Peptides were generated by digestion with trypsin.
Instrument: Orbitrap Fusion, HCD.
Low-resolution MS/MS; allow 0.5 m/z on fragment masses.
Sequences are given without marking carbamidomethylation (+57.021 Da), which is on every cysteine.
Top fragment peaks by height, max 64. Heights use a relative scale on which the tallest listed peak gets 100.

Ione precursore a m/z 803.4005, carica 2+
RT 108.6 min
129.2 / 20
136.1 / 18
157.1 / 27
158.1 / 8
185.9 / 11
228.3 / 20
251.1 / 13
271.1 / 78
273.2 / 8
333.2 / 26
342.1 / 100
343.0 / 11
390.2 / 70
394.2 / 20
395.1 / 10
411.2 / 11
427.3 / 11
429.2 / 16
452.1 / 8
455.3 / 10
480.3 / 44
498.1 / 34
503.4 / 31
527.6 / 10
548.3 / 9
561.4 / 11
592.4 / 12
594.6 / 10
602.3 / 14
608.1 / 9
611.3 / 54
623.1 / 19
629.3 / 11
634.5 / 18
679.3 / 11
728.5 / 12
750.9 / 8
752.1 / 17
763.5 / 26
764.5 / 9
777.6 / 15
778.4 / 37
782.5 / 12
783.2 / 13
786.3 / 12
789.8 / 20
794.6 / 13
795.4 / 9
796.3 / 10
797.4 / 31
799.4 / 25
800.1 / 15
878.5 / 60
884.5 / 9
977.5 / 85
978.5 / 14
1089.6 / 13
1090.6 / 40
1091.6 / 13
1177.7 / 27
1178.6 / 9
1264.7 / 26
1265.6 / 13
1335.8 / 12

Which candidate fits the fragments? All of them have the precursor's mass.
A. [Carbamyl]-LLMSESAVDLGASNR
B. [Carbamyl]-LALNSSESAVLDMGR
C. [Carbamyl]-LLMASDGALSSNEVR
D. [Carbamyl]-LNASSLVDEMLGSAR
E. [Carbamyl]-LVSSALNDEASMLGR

D = [Carbamyl]-LNASSLVDEMLGSAR. The b and y ion matches total 2 for A, 6 for B, 2 for C, 17 for D and 6 for E.

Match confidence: 90%
Annotation:
| m/z | ion |
|---|---|
| 129.2 | a1 |
| 157.1 | b1 |
| 228.3 | y2-H2O |
| 271.1 | b2 |
| 333.2 | y3 |
| 342.1 | b3 |
| 390.2 | y4 |
| 411.2 | b4-H2O |
| 429.2 | b4 |
| 498.1 | b5-H2O |
| 503.4 | y5 |
| 611.3 | b6-H2O |
| 629.3 | b6 |
| 634.5 | y6 |
| 728.5 | b7 |
| 763.5 | y7 |
| 764.5 | y7 M+1 |
| 794.6 | precursor-H2O++ |
| 878.5 | y8 |
| 977.5 | y9 |
| 978.5 | y9 M+1 |
| 1090.6 | y10 |
| 1091.6 | y10 M+1 |
| 1177.7 | y11 |
| 1178.6 | y11 M+1 |
| 1264.7 | y12 |
| 1265.6 | y12 M+1 |
| 1335.8 | y13 |